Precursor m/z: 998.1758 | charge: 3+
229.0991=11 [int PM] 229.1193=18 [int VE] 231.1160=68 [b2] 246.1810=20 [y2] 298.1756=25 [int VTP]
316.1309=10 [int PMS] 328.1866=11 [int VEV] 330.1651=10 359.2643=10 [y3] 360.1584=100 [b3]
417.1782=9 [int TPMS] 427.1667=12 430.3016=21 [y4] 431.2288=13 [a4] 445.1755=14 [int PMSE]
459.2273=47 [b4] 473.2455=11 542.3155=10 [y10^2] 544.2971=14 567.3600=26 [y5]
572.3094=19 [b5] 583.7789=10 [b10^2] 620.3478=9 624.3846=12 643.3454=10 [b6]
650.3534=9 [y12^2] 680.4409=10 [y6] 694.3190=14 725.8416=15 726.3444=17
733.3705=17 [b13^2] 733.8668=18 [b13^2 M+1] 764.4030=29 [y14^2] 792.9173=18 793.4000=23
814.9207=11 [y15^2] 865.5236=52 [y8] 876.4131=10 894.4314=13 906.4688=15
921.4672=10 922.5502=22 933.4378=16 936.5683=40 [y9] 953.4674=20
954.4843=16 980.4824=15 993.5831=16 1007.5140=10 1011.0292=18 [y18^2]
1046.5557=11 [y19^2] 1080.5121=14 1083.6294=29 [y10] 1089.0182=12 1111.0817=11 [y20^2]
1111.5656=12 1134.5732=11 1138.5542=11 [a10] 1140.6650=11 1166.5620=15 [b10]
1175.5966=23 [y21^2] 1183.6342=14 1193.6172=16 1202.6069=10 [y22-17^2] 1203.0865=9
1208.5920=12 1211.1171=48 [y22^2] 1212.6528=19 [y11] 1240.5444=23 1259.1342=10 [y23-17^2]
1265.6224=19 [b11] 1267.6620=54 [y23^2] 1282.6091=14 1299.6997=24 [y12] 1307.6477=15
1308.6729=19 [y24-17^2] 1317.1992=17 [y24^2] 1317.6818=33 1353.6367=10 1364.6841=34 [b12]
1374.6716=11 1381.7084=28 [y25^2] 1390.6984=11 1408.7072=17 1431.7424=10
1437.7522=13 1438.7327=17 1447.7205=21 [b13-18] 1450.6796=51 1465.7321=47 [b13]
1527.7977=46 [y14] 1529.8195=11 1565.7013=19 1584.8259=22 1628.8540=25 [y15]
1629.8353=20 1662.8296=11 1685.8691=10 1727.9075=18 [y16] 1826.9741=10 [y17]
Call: MVEVLAEEAH[Carbamidomethyl]VVTPMSEFAGQIHAIVK
Match confidence: 0.90
Mods: carbamidomethylation on H10; Elemental formula: C133H214N34O40S2; Precursor mass error: -4.8 ppm; Cleavages seen: 22 of 26; Species: Nematostella vectensis; Observed mass: 2991.506 Da

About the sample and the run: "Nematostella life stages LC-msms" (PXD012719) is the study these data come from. The sample material stems from Nematostella vectensis. The digestion used trypsin. MS instrument: Q Exactive | fragmentation: HCD.